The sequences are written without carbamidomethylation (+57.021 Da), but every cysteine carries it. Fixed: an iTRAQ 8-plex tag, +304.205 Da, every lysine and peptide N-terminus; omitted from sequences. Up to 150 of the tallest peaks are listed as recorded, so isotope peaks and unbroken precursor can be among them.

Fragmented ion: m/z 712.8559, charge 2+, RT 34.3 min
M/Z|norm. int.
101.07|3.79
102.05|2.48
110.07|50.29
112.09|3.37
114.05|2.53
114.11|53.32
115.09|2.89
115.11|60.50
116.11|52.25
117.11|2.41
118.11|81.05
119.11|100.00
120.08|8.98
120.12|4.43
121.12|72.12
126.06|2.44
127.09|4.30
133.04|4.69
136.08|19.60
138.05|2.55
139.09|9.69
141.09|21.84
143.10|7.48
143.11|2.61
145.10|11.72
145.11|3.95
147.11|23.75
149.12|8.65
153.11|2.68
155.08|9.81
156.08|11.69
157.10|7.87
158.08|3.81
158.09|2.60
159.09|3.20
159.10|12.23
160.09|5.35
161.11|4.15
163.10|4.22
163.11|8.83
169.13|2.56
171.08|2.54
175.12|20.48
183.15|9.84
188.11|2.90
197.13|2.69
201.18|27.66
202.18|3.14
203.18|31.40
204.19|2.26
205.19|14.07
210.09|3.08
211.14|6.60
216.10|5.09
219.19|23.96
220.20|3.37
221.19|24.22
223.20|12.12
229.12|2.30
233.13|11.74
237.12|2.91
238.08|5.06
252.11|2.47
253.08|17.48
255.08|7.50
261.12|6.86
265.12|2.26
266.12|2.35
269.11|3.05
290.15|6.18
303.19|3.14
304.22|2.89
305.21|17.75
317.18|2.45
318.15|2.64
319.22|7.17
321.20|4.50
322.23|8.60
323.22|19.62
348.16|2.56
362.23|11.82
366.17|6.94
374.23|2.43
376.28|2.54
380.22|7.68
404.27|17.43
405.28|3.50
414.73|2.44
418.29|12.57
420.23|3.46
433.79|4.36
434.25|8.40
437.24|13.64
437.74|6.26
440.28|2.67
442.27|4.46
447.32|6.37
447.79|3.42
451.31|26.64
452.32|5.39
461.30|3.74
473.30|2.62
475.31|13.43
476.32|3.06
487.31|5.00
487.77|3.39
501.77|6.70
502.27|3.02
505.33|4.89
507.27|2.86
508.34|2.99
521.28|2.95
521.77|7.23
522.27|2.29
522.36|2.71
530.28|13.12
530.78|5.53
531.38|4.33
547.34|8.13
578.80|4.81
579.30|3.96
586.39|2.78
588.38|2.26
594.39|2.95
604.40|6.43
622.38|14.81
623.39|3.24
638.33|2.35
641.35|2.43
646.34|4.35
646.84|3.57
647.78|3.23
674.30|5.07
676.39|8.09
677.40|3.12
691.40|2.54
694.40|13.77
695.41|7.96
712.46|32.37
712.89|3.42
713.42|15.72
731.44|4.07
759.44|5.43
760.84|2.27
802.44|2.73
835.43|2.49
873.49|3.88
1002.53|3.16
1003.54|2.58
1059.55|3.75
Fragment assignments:
269.11 → y(2) +YS
366.17 → y(3) +P
362.23 → b(1) +G
475.31 → b(2) +I
622.38 → b(3) +F
759.44 → b(4) +H
873.49 → b(5) +N
437.24 → b(5) 2+
1002.53 → b(6) +E
501.77 → b(6) 2+
1059.55 → b(7) +G
530.28 → b(7) 2+
578.80 → b(8) 2+ +P
348.16 → y(3)-H2O
521.28 → b(7)-H2O 2+
521.77 → b(7)-NH3 2+
447.32 → a(2)
594.39 → a(3)
731.44 → a(4)
102.05 → imm E
110.07 → imm H
136.08 → imm Y
114.11 → reporter
115.11 → reporter
116.11 → reporter
117.11 → reporter
118.11 → reporter
119.11 → reporter
120.12 → reporter
121.12 → reporter
437.74 → b(5) 2+ iso1
476.32 → b(2) iso1
522.27 → b(7)-NH3 2+ iso1
530.78 → b(7) 2+ iso1
579.30 → b(8) 2+ iso1
1003.54 → b(6) iso1
Candidate sequences:
1. GIFHNEGPYS | 0.99
Mods: only the fixed ones
Theoretical neutral mass: 1423.7039 Da
Mass error: -4.7 ppm
Intensity explained: 44%
Cleavages seen: 8 of 9
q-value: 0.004
Precursor neutral mass: 1423.697 Da
Cleavage: one end was not made by the enzyme
Residues the ladder does not order: Y9-S10

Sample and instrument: In terms of species, the sample is from Penaeus vannamei. Experimental condition: material: hepatopancreas; treatment: white spot syndrome virus infection; time: 12 h post infection. The digesting enzyme was trypsin. Instrument | Q Exactive HF.